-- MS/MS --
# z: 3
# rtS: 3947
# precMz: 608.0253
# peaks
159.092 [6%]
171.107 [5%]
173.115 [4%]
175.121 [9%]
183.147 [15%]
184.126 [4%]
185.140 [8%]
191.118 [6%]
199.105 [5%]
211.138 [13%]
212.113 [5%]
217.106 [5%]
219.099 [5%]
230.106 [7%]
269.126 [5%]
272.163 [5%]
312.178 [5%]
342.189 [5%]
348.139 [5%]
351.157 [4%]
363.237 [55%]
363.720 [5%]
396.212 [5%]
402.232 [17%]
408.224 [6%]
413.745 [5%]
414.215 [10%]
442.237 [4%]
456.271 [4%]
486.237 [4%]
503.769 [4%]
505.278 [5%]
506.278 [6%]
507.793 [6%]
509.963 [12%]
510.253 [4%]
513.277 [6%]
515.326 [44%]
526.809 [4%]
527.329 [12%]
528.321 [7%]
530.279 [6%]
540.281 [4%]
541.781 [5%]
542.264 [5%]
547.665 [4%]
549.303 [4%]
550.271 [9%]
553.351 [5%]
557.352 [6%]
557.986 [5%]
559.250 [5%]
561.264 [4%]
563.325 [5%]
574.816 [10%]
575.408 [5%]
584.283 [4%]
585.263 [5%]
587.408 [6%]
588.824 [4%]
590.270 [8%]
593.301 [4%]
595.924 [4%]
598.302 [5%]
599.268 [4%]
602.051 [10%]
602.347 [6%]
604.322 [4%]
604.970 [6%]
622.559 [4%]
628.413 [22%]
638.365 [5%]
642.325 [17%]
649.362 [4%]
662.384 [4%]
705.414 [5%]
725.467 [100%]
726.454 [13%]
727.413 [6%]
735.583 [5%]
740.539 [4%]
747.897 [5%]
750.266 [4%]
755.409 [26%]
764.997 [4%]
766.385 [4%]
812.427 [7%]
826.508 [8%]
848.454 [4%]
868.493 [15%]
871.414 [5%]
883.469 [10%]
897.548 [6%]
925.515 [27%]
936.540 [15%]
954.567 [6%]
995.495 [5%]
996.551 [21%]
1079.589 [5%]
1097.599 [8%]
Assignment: YLHVEIIGATPIIVQR, 99%
Mods: none | Theoretical neutral mass: 1821.0513 Da | Protein's organism: Toxoplasma gondii | Residues the ladder does not order: Y1-H3, I13-Q15
Explained peaks:
| m/z | ion |
|---|---|
| 175.12 | y1 |
| 515.33 | y4 |
| 628.41 | y5 |
| 725.47 | y6 |
| 363.24 | y6^2 |
| 826.51 | y7 |
| 897.55 | y8 |
| 954.57 | y9 |
| 414.22 | b3 |
| 513.28 | b4 |
| 642.33 | b5 |
| 755.41 | b6 |
| 868.49 | b7 |
| 925.52 | b8 |
| 996.55 | b9 |
| 1097.60 | b10 |
| 549.30 | b10^2 |
| 1079.59 | b10-H2O |
| 588.82 | b11-H2O^2 |
| 727.41 | a6 |
| 602.35 | parent-NH3^3 |

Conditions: Sample from Toxoplasma gondii ME49. Recorded for this sample: extract: streptavidin enrichment of biotinylated proteins, in-gel tryptic digest. Digestion of the proteins employed trypsin.